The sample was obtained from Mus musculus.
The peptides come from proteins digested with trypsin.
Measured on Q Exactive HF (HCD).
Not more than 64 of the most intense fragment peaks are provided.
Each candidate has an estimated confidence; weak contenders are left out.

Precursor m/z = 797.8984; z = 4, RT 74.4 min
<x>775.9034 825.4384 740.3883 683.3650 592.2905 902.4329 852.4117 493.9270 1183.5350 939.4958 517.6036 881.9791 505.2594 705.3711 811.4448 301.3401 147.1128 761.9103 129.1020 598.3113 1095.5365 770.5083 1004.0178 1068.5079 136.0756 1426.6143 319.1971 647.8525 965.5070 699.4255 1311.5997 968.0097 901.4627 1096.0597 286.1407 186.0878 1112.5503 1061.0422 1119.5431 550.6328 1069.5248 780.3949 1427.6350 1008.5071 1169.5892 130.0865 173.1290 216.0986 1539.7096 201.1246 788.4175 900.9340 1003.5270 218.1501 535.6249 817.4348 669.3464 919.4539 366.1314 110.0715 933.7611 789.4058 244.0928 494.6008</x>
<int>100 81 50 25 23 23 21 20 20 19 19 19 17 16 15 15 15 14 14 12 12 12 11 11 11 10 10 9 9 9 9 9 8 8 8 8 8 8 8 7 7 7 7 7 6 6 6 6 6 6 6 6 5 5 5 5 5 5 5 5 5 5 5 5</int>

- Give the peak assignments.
  775.9034	b15²⁺
825.4384	b16²⁺
740.3883	b14²⁺
683.3650	b13²⁺
592.2905	y6
852.4117	y8
493.9270	b14³⁺
1183.5350	y11
939.4958	b18²⁺
517.6036	b15³⁺
881.9791	b17²⁺
505.2594	y5
705.3711	y7
147.1128	y1
129.1020	y1-H2O
598.3113	b11²⁺
1068.5079	y10
1426.6143	y14
319.1971	y3
647.8525	b12²⁺
965.5070	y9
1311.5997	y13
968.0097	b19²⁺
286.1407	DVA internal
186.0878	AN internal
1112.5503	b22²⁺
1061.0422	b21²⁺
550.6328	b16³⁺
130.0865	y1-NH3
1539.7096	y15
201.1246	y2-NH3
788.4175	y8-CH4SO
1003.5270	b20²⁺
218.1501	y2
669.3464	b20³⁺
244.0928	DGA internal

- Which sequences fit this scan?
  KPRPTRAEGSDVANAVLDGADCIM(+15.99)LSGETAK
Certainty: secure, 99%

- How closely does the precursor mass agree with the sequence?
  Calculated m/z 797.8973 implies an error of +1.4 ppm.

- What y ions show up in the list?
  y1, y2, y3, y5, y6, y7, y8, y9, y10, y11, y13, y14 and y15.

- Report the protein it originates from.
  Pyruvate kinase PKM (Pkm, P52480), residues 337 to 367.

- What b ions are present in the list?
  b11, b12, b13, b14, b15, b16, b17, b18, b19, b20, b21 and b22.